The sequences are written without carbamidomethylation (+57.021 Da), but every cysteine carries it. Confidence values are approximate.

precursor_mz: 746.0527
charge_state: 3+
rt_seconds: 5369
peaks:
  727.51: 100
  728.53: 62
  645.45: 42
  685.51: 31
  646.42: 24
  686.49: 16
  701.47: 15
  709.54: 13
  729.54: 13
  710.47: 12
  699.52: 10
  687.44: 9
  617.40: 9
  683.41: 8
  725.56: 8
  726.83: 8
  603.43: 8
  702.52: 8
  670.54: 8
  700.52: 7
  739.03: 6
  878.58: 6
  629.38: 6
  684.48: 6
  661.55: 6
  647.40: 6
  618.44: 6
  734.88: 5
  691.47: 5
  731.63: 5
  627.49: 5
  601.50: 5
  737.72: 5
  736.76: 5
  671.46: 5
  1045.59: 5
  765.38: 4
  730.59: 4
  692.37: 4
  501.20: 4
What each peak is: nothing assigned
Candidates, best first: none found
Neutral mass: 2235.136 Da

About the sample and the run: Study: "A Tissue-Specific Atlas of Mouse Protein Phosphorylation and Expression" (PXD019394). The biological source of the sample is Mus musculus. Experimental condition: run type: fraction series; material: brain; extract: whole proteome, in-gel tryptic digest; fraction: 10. The protease here was trypsin. MS instrument: LTQ Orbitrap | fragmentation: CID. Fragment masses are of low resolution, good to about 0.5 m/z.